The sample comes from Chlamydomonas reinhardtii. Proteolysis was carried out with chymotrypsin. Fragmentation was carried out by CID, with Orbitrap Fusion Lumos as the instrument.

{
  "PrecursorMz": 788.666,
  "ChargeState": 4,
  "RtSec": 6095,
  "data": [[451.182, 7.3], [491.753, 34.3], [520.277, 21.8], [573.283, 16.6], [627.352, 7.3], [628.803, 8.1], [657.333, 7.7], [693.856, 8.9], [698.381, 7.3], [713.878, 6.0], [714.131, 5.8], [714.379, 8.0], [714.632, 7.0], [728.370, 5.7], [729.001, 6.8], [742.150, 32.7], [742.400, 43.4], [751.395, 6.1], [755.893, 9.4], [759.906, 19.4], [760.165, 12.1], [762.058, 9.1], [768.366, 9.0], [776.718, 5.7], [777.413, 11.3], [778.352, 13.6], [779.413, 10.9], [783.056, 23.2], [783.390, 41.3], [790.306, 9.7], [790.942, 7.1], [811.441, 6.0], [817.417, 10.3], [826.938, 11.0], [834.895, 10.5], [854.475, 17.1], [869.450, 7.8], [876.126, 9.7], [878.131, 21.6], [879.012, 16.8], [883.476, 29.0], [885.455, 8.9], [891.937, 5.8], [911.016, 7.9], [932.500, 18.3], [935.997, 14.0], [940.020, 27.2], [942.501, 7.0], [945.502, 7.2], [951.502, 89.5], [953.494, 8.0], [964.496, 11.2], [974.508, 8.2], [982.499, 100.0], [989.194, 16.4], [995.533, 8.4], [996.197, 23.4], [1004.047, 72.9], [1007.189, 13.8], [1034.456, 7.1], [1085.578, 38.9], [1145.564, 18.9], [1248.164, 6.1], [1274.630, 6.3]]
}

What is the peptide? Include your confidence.
* DAIGGLENVKRELQELIQYPVEHPEKF	99%

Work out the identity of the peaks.
520.28 (y4) | 657.33 (y5) | 885.46 (y7) | 982.50 (y8) | 491.75 (y8^2) | 1145.56 (y9) | 573.28 (y9^2) | 693.86 (y11^2) | 932.50 (y23^3) | 951.50 (y24^3) | 713.88 (y24^4) | 989.19 (y25^3) | 742.15 (y25^4) | 759.91 (y26^4) | 698.38 (b13^2) | 826.94 (b15^2) | 883.48 (b16^2) | 940.02 (b17^2) | 1004.05 (b18^2) | 1085.58 (b19^2) | 1248.16 (b22^2) | 878.13 (b23^3) | 953.49 (b25^3) | 996.20 (b26^3) | 768.37 (y6-H2O) | 964.50 (y8-H2O) | 628.80 (y10-NH3^2) | 995.53 (b18-NH3^2) | 714.13 (y24^4 13C) | 714.38 (y24^4 13C2) | 714.63 (y24^4 13C3) | 742.40 (y25^4 13C)